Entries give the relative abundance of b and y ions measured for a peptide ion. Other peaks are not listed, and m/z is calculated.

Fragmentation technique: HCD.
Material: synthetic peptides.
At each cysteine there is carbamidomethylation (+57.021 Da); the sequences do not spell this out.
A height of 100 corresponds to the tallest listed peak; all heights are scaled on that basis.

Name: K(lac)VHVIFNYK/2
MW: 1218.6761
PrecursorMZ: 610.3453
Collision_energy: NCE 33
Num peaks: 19
147.113 56 y1
300.192 12 b2
310.176 46 y2
398.739 2 b6^2
424.219 23 y3
437.251 75 b3
455.761 3 b7^2
460.753 100 y7^2
510.287 7 y8^2
536.319 58 b4
571.287 39 y4
649.403 52 b5
684.372 61 y5
783.440 50 y6
796.472 33 b6
910.515 46 b7
920.499 69 y7
1019.567 8 y8
1073.578 14 b8

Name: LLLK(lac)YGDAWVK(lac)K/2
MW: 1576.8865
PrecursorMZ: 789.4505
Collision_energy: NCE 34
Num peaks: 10
147.113 66 y1
227.175 100 b2
347.229 67 y2
446.297 28 y3
632.377 15 y4
703.414 26 y5
875.462 43 y7
1038.526 97 y8
1238.642 31 y9
1351.726 16 y10

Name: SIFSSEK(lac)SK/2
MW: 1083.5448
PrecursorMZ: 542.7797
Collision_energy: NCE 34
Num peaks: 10
147.113 12 y1
201.123 39 b2
234.145 8 y2
348.192 3 b3
434.261 19 y3
442.722 3 y7^2
563.304 8 y4
650.336 35 y5
737.368 61 y6
884.436 100 y7

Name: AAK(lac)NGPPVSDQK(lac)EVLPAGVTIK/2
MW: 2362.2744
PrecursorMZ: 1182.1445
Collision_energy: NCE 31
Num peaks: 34
143.081 2 b2
147.113 7 y1
260.197 5 y2
343.198 19 b3
361.245 19 y3
457.241 5 b4
514.262 9 b5
517.334 9 y5
588.372 2 y6
685.424 100 y7
733.860 1 b13^2
783.394 3 b14^2
798.508 26 y8
807.436 2 b8
876.991 1 y16^2
894.468 4 b9
897.577 8 y9
925.517 47 y17^2
954.028 6 y18^2
1009.495 1 b10
1011.049 1 y19^2
1026.619 13 y10
1052.550 5 b20^2
1226.735 9 y11
1337.670 3 b12
1354.794 6 y12
1466.712 1 b13
1469.821 3 y13
1556.853 15 y14
1565.781 2 b14
1678.865 4 b15
1752.974 4 y16
1850.027 7 y17
1907.048 3 y18

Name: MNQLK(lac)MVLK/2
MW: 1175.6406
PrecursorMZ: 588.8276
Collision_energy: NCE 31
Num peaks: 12
147.113 100 y1
246.091 21 b2
260.197 14 y2
359.265 14 y3
374.149 21 b3
487.233 29 b4
490.306 11 y4
690.422 51 y5
803.506 26 y6
818.390 3 b6
931.565 14 y7
1045.607 15 y8

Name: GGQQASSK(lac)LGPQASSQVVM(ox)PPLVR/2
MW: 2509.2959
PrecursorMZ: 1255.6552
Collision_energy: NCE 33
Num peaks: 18
175.119 24 y1
243.109 5 b3
371.167 4 b4
442.204 11 b5
484.324 4 y4
581.377 100 y5
616.269 8 b7
728.412 17 y6
816.385 8 b8
827.481 15 y7
929.469 6 b9
1054.608 4 y9
1141.640 9 y10
1228.672 16 y11
1299.709 7 y12
1524.820 21 y14
1581.842 45 y15
1694.926 15 y16

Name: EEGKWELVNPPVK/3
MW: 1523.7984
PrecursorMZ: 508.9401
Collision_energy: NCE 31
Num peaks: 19
147.113 78 y1
220.647 20 y4^2
246.181 6 y2
259.092 8 b2
277.668 1 y5^2
343.234 26 y3
440.287 100 y4
444.209 21 b4
448.266 11 y8^2
554.330 71 y5
630.288 1 b5
633.864 7 y11^2
653.398 17 y6
698.385 2 y12^2
759.331 10 b6
766.482 9 y7
872.415 1 b7
895.525 4 y8
1081.604 5 y9